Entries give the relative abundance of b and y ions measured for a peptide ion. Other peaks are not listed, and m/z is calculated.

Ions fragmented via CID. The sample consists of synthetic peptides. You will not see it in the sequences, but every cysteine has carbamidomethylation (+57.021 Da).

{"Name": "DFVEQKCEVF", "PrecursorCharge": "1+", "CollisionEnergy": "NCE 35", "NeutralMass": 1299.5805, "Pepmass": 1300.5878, "peaks": {"362.171": [3, "b3"], "491.214": [33, "b4"], "554.228": [5, "y4"], "619.272": [77, "b5"], "682.323": [76, "y5"], "747.367": [49, "b6"], "810.381": [47, "y6"], "907.398": [154, "b7"], "939.424": [58, "y7"], "1036.440": [281, "b8"], "1038.492": [40, "y8"], "1135.509": [999, "b9"], "1185.561": [150, "y9"]}}

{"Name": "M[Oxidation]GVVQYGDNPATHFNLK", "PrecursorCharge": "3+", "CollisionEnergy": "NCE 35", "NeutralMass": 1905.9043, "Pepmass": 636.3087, "peaks": {"205.064": [39, "b2"], "260.197": [4, "y2"], "261.158": [1, "y4++"], "304.133": [151, "b3"], "329.687": [3, "y5++"], "374.240": [9, "y3"], "380.211": [5, "y6++"], "403.201": [32, "b4"], "415.730": [8, "y7++"], "464.256": [49, "y8++"], "531.260": [25, "b5"], "658.367": [22, "y5"], "688.833": [155, "y12++"], "693.809": [2, "b13++"], "694.323": [18, "b6"], "751.344": [5, "b7"], "752.863": [225, "y13++"], "759.415": [35, "y6"], "767.343": [4, "b14++"], "802.397": [999, "y14++"], "824.365": [9, "b15++"], "830.452": [13, "y7"], "851.931": [93, "y15++"], "866.371": [42, "b8"], "880.442": [85, "y16++"], "880.907": [85, "b16++"], "927.505": [26, "y8"], "980.414": [17, "b9"], "1041.548": [12, "y9"], "1148.504": [1, "b11"], "1156.575": [2, "y10"], "1213.596": [5, "y11"], "1249.552": [1, "b12"], "1376.659": [5, "y12"], "1386.611": [1, "b13"], "1504.718": [1, "y13"]}}

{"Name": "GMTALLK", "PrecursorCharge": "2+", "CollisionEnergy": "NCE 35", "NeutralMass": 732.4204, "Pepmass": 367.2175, "peaks": {"147.113": [39, "y1"], "189.069": [273, "b2"], "260.197": [28, "y2"], "273.186": [13, "y5++"], "290.117": [55, "b3"], "338.707": [38, "y6++"], "361.154": [5, "b4"], "373.281": [23, "y3"], "444.318": [82, "y4"], "474.238": [34, "b5"], "545.366": [999, "y5"], "587.322": [61, "b6"], "676.406": [1, "y6"]}}

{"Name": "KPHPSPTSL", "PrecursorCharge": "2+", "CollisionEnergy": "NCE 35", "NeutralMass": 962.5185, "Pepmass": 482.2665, "peaks": {"219.134": [35, "y2"], "226.155": [865, "b2"], "274.153": [2, "b5++"], "320.182": [3, "y3"], "363.214": [92, "b3"], "369.693": [1, "y7++"], "373.203": [13, "b7++"], "416.719": [166, "b8++"], "417.234": [166, "y4"], "418.219": [12, "y8++"], "460.267": [11, "b4"], "504.266": [62, "y5"], "547.299": [35, "b5"], "601.319": [116, "y6"], "644.352": [2, "b6"], "738.378": [999, "y7"], "745.399": [53, "b7"], "832.431": [17, "b8"], "835.431": [7, "y8"]}}

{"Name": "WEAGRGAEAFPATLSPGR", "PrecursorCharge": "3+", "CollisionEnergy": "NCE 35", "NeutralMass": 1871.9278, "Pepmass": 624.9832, "peaks": {"175.119": [1, "y1"], "232.140": [5, "y2"], "265.158": [1, "y5++"], "316.129": [70, "b2"], "329.159": [133, "b6++"], "329.193": [133, "y3"], "351.201": [17, "y7++"], "364.677": [33, "b7++"], "387.166": [20, "b3"], "399.727": [999, "y8++"], "416.225": [419, "y4"], "429.199": [34, "b8++"], "444.188": [38, "b4"], "464.717": [127, "b9++"], "473.261": [125, "y9++"], "508.780": [35, "y10++"], "529.309": [380, "y5"], "538.251": [529, "b10++"], "573.301": [55, "y11++"], "586.778": [146, "b11++"], "600.289": [155, "b5"], "630.357": [204, "y6"], "657.310": [55, "b6"], "672.820": [227, "b13++"], "701.394": [198, "y7"], "715.381": [81, "y14++"], "728.347": [74, "b7"], "729.362": [297, "b14++"], "743.892": [77, "y15++"], "772.878": [115, "b15++"], "779.410": [267, "y16++"], "798.447": [836, "y8"], "821.405": [63, "b16++"], "849.915": [54, "b17++"], "857.390": [41, "b8"], "928.427": [106, "b9"], "945.515": [26, "y9"], "1016.552": [11, "y10"], "1075.496": [573, "b10"], "1145.595": [8, "y11"], "1216.632": [2, "y12"], "1243.585": [5, "b12"], "1273.654": [1, "y13"], "1344.633": [2, "b13"]}}

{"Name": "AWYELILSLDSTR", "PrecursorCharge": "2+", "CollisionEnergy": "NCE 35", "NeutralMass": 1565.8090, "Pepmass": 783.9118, "peaks": {"258.124": [29, "b2"], "276.167": [24, "y2"], "363.199": [108, "y3"], "396.217": [13, "y7++"], "421.187": [25, "b3"], "478.226": [452, "y4"], "509.301": [16, "y9++"], "550.230": [61, "b4"], "591.310": [884, "y5"], "655.354": [327, "y11++"], "663.314": [248, "b5"], "678.342": [999, "y6"], "748.393": [158, "y12++"], "776.398": [152, "b6"], "791.426": [413, "y7"], "889.482": [706, "b7"], "904.510": [238, "y8"], "976.514": [641, "b8"], "1017.594": [100, "y9"], "1089.598": [346, "b9"], "1146.636": [61, "y10"], "1204.625": [80, "b10"], "1291.657": [35, "b11"], "1309.700": [77, "y11"], "1392.705": [37, "b12"]}}

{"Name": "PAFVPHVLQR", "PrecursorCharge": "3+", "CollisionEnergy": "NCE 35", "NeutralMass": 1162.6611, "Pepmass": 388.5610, "peaks": {"152.092": [1, "y2++"], "169.097": [150, "b2"], "175.119": [151, "y1"], "258.169": [13, "y4++"], "303.178": [78, "y2"], "316.166": [49, "b3"], "325.176": [739, "b6++"], "326.698": [100, "y5++"], "375.224": [999, "y6++"], "415.234": [61, "b4"], "416.262": [429, "y3"], "424.759": [80, "y7++"], "431.253": [30, "b8++"], "495.282": [10, "b9++"], "498.293": [648, "y8++"], "512.287": [170, "b5"], "515.330": [473, "y4"], "533.811": [400, "y9++"], "649.346": [62, "b6"], "652.389": [38, "y5"], "749.442": [259, "y6"], "848.510": [6, "y7"], "861.498": [2, "b8"], "995.578": [1, "y8"]}}

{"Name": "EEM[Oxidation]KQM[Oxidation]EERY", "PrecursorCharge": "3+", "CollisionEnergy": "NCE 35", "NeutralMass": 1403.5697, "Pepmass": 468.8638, "peaks": {"182.081": [71, "y1"], "234.116": [6, "y3++"], "259.092": [25, "b2"], "267.615": [4, "b4++"], "298.637": [25, "y4++"], "338.182": [91, "y2"], "372.155": [309, "y5++"], "405.162": [22, "b6++"], "406.128": [6, "b3"], "436.184": [984, "y6++"], "467.225": [49, "y3"], "500.232": [999, "y7++"], "534.205": [27, "b8++"], "534.223": [27, "b4"], "573.750": [477, "y8++"], "596.267": [340, "y4"], "612.255": [36, "b9++"], "638.271": [41, "y9++"], "662.281": [8, "b5"], "743.303": [89, "y5"], "871.361": [6, "y6"]}}

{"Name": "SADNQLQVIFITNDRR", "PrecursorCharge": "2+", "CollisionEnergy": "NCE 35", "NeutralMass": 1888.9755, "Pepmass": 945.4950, "peaks": {"274.103": [1, "b3"], "331.220": [119, "y2"], "388.146": [6, "b4"], "446.247": [5, "y3"], "516.205": [10, "b5"], "560.290": [3, "y4"], "567.325": [14, "y9++"], "629.289": [14, "b6"], "631.354": [8, "y10++"], "661.338": [12, "y5"], "687.896": [24, "y11++"], "751.926": [30, "y12++"], "757.348": [50, "b7"], "774.422": [10, "y6"], "808.947": [999, "y13++"], "856.416": [40, "b8"], "858.439": [24, "b15++"], "866.460": [73, "y14++"], "901.979": [14, "y15++"], "921.490": [21, "y7"], "969.500": [22, "b9"], "1034.574": [12, "y8"], "1116.568": [63, "b10"], "1133.643": [8, "y9"], "1229.652": [24, "b11"], "1261.701": [6, "y10"], "1330.700": [5, "b12"], "1374.785": [3, "y11"], "1444.743": [4, "b13"], "1502.844": [1, "y12"], "1559.770": [29, "b14"], "1616.887": [1, "y13"], "1715.871": [19, "b15"]}}

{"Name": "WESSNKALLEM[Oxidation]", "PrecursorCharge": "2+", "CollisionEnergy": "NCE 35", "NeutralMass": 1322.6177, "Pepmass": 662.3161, "peaks": {"295.096": [290, "y2"], "316.129": [394, "b2"], "402.188": [3, "b7++"], "403.161": [65, "b3"], "408.180": [480, "y3"], "461.239": [2, "y8++"], "490.193": [22, "b4"], "504.755": [8, "y9++"], "515.272": [10, "b9++"], "521.264": [141, "y4"], "569.276": [27, "y10++"], "579.793": [105, "b10++"], "592.301": [168, "y5"], "604.236": [42, "b5"], "720.396": [101, "y6"], "732.331": [138, "b6"], "803.368": [129, "b7"], "834.439": [87, "y7"], "916.452": [649, "b8"], "921.471": [137, "y8"], "1008.503": [999, "y9"], "1029.536": [779, "b9"], "1137.546": [33, "y10"], "1158.579": [486, "b10"]}}

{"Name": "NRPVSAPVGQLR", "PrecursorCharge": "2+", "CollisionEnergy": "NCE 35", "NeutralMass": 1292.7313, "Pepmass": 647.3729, "peaks": {"271.151": [262, "b2"], "288.203": [13, "y2"], "313.174": [9, "b6++"], "335.206": [10, "y6++"], "361.701": [25, "b7++"], "368.204": [7, "b3"], "411.235": [20, "b8++"], "414.240": [5, "y8++"], "416.262": [8, "y3"], "467.272": [36, "b4"], "473.283": [34, "y4"], "503.775": [36, "b10++"], "512.301": [55, "y10++"], "554.305": [40, "b5"], "560.317": [39, "b11++"], "572.352": [22, "y5"], "590.352": [85, "y11++"], "625.342": [344, "b6"], "669.404": [195, "y6"], "722.394": [17, "b7"], "740.441": [75, "y7"], "821.463": [89, "b8"], "827.473": [177, "y8"], "878.484": [37, "b9"], "926.542": [48, "y9"], "1006.543": [134, "b10"], "1023.595": [999, "y10"], "1119.627": [96, "b11"], "1179.696": [1, "y11"]}}

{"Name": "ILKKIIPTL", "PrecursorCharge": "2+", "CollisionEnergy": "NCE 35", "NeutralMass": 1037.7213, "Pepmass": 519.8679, "peaks": {"227.175": [153, "b2"], "233.150": [92, "y2"], "242.186": [16, "b4++"], "298.728": [1, "b5++"], "330.202": [726, "y3"], "342.736": [1, "y6++"], "355.270": [44, "b3"], "403.797": [42, "b7++"], "406.784": [216, "y7++"], "443.286": [157, "y4"], "454.321": [591, "b8++"], "463.326": [473, "y8++"], "483.365": [151, "b4"], "556.370": [7, "y5"], "596.449": [218, "b5"], "684.465": [161, "y6"], "709.533": [999, "b6"], "806.586": [43, "b7"], "812.560": [592, "y7"], "907.634": [88, "b8"], "925.644": [72, "y8"]}}